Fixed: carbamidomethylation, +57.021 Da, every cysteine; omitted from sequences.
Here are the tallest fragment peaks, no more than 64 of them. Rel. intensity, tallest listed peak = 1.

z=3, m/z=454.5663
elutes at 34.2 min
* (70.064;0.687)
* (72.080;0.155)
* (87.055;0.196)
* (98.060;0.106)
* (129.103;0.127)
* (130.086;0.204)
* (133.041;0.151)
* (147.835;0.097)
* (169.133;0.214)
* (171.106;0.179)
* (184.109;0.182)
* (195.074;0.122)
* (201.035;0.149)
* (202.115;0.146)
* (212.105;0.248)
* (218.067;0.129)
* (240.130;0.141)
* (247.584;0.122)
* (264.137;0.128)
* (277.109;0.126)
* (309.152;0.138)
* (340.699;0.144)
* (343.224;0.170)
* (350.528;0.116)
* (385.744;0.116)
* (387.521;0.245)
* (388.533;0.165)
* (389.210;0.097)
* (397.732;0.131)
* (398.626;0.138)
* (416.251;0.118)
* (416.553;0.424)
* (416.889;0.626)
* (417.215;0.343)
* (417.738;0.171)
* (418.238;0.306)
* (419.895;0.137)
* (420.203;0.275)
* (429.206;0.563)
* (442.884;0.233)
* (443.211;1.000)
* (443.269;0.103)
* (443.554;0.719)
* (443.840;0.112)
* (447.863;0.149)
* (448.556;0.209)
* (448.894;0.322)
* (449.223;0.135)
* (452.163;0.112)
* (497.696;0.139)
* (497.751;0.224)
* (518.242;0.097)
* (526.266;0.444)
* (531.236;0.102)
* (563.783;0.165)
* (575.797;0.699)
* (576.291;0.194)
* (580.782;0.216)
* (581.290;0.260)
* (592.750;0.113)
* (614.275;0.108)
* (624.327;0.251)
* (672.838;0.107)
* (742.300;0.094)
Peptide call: NPVGCGPYKLEK, probability 0.99
Modified residues: only the fixed ones
Formula: C60H96N16O18S
Calculated monoisotopic mass: 1360.6809 Da
Backbone bonds with an ion: 6 of 11
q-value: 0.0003
Observed mass: 1360.677 Da
Order taken from the database: G6-P7, Y8-K12
Ions assigned:
- 70.06: imm. P
- 72.08: imm. V
- 87.06: a1
- 129.10: y1-H2O
- 130.09: y1-NH3
- 133.04: imm. C(cam)
- 184.11: a2
- 195.07: b2-NH3
- 212.11: b2
- 340.70: y5 2+
- 416.55: y11 3+
- 416.89: y11 3+ 13C
- 417.74: y7 2+
- 448.56: parent-H2O 3+
- 448.89: parent-NH3 3+
- 497.75: y8 2+
- 526.27: y9 2+
- 575.80: y10 2+
- 624.33: y11 2+

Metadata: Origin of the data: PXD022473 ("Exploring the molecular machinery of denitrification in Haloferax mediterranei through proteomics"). Sample origin: Haloferax mediterranei ATCC 33500. Sample details: strain: R-4 (ATCC 33500); material: membrane fraction (detergent micelles); genotype: wild type; treatment: anaerobic with 50 mM nitrate (denitrifying); time: 6 days anaerobic incubation; medium: 20% salt water with 0.5% yeast extract; extract: Triton X-100 solubilised membrane proteins; method: reversed-phase peptide LC, positive ESI QTOF, Auto MS/MS. Protein digestion was performed with trypsin. Fragmented by CID.